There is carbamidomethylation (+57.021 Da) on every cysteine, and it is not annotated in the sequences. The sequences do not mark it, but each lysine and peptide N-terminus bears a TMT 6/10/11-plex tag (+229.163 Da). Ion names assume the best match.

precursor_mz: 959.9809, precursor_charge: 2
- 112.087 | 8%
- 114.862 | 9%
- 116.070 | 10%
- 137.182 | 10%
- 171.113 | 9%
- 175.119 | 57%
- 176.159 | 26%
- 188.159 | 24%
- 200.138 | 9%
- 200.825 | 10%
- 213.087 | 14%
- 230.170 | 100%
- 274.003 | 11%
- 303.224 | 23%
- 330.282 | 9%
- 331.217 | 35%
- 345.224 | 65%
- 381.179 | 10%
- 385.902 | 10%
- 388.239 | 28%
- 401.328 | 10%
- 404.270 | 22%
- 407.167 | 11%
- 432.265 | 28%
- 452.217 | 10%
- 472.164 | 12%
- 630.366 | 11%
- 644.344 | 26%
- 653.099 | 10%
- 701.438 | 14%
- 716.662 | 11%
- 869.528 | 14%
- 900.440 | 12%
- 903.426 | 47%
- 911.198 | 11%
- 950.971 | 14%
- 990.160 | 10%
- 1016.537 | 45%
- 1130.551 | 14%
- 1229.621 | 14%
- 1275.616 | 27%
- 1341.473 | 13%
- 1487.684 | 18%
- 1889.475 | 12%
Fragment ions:
y1+ +R 175.119
y3+ +AV 345.224
y9+ 1016.537
y12+ +SGD 1275.616
y14+ +PN[+0.9840] 1487.684
b1+ +T 331.217
b2+ +T 432.265
b4+ +PN[+0.9840] 644.344
b7+ +SGD 903.426
b9+ +VQ 1130.551
b10+ +V 1229.621
y8-NH3+ 900.440
a1+ 303.224
a2+ 404.270
prec-H2O++ 950.971
internal AV 171.113
internal PN[+0.9840] 213.087
internal PN[+0.9840]SGD 472.164
R-NH3 immonium 112.087
whole tag 230.170
Leading candidate: TTPN[+0.9840]SGDVQVTEDAVR
Confidence: 98%
Precursor mass error: -0.5 ppm
Organism: Homo sapiens
Neutral mass: 1917.947 Da
Order taken from the database: P3-N4, S5-D7, V8-Q9, T11-D13, A14-V15

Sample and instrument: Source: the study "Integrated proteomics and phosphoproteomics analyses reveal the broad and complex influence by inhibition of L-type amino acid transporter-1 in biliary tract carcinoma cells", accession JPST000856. Organism of origin: Homo sapiens. Experimental condition: strain: KKU-213; material: biliary tract cancer cells; extract: whole proteome. The protease used was trypsin. Spectrometer: Q Exactive.